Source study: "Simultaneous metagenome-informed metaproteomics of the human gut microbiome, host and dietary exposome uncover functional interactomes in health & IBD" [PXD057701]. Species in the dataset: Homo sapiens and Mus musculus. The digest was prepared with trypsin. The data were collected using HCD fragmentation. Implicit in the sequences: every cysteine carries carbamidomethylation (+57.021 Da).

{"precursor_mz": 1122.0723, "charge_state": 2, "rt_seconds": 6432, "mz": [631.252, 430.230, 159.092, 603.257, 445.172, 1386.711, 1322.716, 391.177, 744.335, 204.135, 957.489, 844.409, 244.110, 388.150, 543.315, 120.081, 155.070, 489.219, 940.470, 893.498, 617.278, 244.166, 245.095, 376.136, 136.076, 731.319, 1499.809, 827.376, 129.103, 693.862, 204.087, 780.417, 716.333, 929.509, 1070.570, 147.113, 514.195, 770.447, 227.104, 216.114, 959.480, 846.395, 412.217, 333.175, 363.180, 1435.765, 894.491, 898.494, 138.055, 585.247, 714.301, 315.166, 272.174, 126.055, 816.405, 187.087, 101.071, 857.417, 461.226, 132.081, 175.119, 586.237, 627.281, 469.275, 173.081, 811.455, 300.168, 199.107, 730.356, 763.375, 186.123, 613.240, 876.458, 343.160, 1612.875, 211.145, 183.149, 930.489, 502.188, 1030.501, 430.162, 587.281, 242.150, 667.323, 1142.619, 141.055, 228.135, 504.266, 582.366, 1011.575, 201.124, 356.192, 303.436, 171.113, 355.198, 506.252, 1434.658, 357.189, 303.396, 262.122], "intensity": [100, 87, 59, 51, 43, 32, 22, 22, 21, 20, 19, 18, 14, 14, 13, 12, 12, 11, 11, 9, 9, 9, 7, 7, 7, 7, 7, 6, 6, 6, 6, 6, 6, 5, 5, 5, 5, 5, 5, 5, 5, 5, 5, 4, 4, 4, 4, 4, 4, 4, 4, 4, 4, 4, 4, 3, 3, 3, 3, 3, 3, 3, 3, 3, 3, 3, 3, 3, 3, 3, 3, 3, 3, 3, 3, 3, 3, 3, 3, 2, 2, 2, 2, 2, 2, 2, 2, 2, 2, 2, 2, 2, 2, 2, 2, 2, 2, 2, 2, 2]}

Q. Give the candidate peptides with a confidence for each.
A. [Gln->pyro-Glu]-QEFGWIIPM[Oxidation]MLQNLLPEGK 90%; alternatively [Gln->pyro-Glu]-QEFGWIIPMM[Oxidation]LQNLLPEGK 10%
Same sequence; the site is what is uncertain.

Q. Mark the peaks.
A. Q immonium at 101.07, F immonium at 120.08, y1-H2O at 129.10, y1 at 147.11, W immonium at 159.09, int IP-CO at 183.15, y2-H2O at 186.12, int PE-CO at 199.11, y2 at 204.14, int IP at 211.15, int GW-CO at 216.11, int PE at 227.10, int NL at 228.14, int LQ at 242.15, int GW at 244.11, int PM[Oxidation] at 245.10, y3-H2O at 315.17, y3 at 333.18, int LQN at 356.19, int PM[Oxidation]M at 376.14, b3 at 388.15, int FGW at 391.18, y4-H2O at 412.22, y4 at 430.23, b4 at 445.17, int LQNL at 469.28, int IPM[Oxidation]M at 489.22, y5 at 543.32, a5 at 603.26, b5-H2O at 613.24, int PM[Oxidation]MLQ at 617.28, b5 at 631.25, y12++ at 693.86, int PM[Oxidation]MLQN at 731.32, b6 at 744.34, y7 at 770.45, b7 at 857.42, y8 at 898.49, y9 at 1011.58, y10 at 1142.62, y12-CH4SO at 1322.72, y12 at 1386.71, y13 at 1499.81, y14 at 1612.88